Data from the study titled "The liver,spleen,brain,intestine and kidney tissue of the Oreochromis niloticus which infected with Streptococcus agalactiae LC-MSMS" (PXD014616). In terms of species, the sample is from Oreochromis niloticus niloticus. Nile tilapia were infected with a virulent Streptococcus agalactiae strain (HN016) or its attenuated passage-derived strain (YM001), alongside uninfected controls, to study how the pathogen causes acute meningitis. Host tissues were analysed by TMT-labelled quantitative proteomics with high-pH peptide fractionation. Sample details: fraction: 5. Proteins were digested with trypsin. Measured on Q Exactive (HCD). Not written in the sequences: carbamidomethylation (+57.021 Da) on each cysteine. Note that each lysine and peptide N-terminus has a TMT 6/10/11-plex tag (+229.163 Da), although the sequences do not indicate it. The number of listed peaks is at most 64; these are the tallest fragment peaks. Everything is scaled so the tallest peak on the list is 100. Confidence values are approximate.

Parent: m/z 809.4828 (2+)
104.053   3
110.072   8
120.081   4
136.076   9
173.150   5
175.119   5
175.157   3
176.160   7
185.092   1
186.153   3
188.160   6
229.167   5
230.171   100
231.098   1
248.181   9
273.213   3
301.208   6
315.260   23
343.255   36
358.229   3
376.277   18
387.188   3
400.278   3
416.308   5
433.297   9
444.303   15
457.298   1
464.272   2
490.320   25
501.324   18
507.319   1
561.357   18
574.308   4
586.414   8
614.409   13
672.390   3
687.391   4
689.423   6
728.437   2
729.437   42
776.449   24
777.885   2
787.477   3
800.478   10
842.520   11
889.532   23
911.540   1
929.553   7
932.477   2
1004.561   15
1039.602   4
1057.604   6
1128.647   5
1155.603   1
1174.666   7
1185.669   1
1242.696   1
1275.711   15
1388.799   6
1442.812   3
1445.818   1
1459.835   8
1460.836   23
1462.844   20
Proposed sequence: LTGIDISQAGGK, almost certain, 99%
Mods: only the fixed ones
Formula: C65[13C]8H126N16[15N]2O22
Monoisotopic mass: 1616.9503 Da
Backbone bonds with an ion: 11 of 11
Observed mass: 1616.951 Da
Order not fixed by the main ion series: none
Assignments: 230.171 -> whole tag, 315.260 -> a1, 343.255 -> b1, 376.277 -> y1, 387.188 -> internal TGID, 416.308 -> a2, 433.297 -> y2, 444.303 -> b2, 490.320 -> y3, 501.324 -> b3, 561.357 -> y4, 586.414 -> a4, 614.409 -> b4, 672.390 -> y5-NH3, 689.423 -> y5, 729.437 -> b5, 776.449 -> y6, 800.478 -> precursor-H2O^2, 842.520 -> b6, 889.532 -> y7, 911.540 -> b7-H2O, 929.553 -> b7, 1004.561 -> y8, 1039.602 -> b8-H2O, 1057.604 -> b8, 1128.647 -> b9, 1174.666 -> y10, 1185.669 -> b10, 1242.696 -> b11, 1275.711 -> y11